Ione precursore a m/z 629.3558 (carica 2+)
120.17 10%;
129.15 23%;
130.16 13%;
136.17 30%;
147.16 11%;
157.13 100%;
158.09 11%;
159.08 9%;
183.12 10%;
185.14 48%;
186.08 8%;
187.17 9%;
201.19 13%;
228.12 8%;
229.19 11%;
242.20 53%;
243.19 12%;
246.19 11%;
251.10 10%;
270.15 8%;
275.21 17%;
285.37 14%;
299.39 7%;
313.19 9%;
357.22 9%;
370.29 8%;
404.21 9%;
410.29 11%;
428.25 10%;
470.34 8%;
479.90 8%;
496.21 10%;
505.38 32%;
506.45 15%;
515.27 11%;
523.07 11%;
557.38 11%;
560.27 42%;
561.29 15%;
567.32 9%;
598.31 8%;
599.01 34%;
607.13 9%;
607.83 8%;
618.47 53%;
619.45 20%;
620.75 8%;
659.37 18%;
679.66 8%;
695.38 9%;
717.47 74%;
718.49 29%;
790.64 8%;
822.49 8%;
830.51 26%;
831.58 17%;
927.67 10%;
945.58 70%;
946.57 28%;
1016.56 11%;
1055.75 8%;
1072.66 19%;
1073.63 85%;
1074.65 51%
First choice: ALGAN[Deamidated]LVLTEGAK - confident, 99%
Modifications: deamidation on N5
Monoisotopic mass: 1256.6976 Da
Share of listed intensity explained: 62%
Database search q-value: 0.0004
Residues the ladder does not order: A1-L2, G11-A12
Ions assigned: 157.13 a2 | 1073.63 y11 | 717.47 y7 | 945.58 y9 | 618.47 y6 | 242.20 b3 | 1074.65 y11 isotope | 185.14 b2 | 505.38 y5 | 718.49 y7 isotope | 946.57 y9 isotope | 830.51 y8 | 129.15 y1-H2O | 619.45 y6 isotope | 831.58 y8 isotope | 275.21 y3 | 201.19 y2-NH3 | 147.16 y1 | 1016.56 y10 | 410.29 b5-H2O | 428.25 b5 | 404.21 y4 | 313.19 b4

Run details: The peptides result from digestion with trypsin. Fragmentation: HCD; instrument: Orbitrap Fusion. Fragment m/z values are accurate only to about 0.5.